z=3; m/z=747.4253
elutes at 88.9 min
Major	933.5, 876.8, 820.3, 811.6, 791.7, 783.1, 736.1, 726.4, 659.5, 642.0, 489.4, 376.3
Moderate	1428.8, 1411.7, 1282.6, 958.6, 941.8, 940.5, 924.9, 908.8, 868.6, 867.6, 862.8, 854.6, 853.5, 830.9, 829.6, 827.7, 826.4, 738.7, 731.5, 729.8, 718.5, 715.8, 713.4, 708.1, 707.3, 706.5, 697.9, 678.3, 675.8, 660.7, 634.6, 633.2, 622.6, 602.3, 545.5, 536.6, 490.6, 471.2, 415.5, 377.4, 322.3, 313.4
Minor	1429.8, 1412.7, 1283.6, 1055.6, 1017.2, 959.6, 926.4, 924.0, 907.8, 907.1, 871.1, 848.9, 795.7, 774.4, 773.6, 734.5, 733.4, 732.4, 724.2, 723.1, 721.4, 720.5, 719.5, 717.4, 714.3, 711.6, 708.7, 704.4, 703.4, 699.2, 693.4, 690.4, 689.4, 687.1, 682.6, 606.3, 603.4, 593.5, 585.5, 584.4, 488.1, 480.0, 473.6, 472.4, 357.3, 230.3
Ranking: {"[+229.1629]-NSNPALNDNLEK[+42.0106]GLLK[+229.1629]": "99%"}
Chemical formula: C92[13C]8H168N24[15N]2O31; Error: -1.7 ppm; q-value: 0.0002; Protein: Chloride intracellular channel protein 1 (CLIC1, O00299); Position in protein: 120-135; Protein's organism: Homo sapiens; Precursor neutral mass: 2239.254 Da; Residues the ladder does not order: N1-N3, P4-A5, N7-D8, N9-L10
Explained peaks: [(376.3, "y1"), (377.4, "y1 iso1"), (489.4, "y2"), (490.6, "y2 iso1"), (545.5, "b3"), (593.5, "y8 2+"), (602.3, "y3"), (603.4, "y3 iso1"), (642.0, "b10 2+"), (659.5, "y4"), (713.4, "b5"), (714.3, "b5 iso1"), (791.7, "b12 2+"), (811.6, "y5-H2O or b13-NH3 2+"), (820.3, "b13 2+"), (826.4, "b6"), (829.6, "y5"), (867.6, "b14-H2O 2+"), (876.8, "b14 2+"), (933.5, "b15 2+"), (958.6, "y6"), (959.6, "y6 iso1"), (1055.6, "b8"), (1282.6, "b10"), (1283.6, "b10 iso1"), (1411.7, "b11"), (1412.7, "b11 iso1")]

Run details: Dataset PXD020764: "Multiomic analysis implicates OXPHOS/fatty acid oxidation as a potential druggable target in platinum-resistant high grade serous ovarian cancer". This one is from Homo sapiens. Recorded for this sample: material: cells; health: high grade serous ovarian cancer; extract: acetyl-lysine peptide enrichment (acetylome); multiplexed conditions: cell line pairs (platinum-sensitive and resistant), carboplatin 8 h, 24 h or vehicle, plus bridge channel. The digesting enzyme was trypsin. Acquisition: CID on Orbitrap Fusion. Fragments were measured at unit resolution, so match them within 0.5 m/z.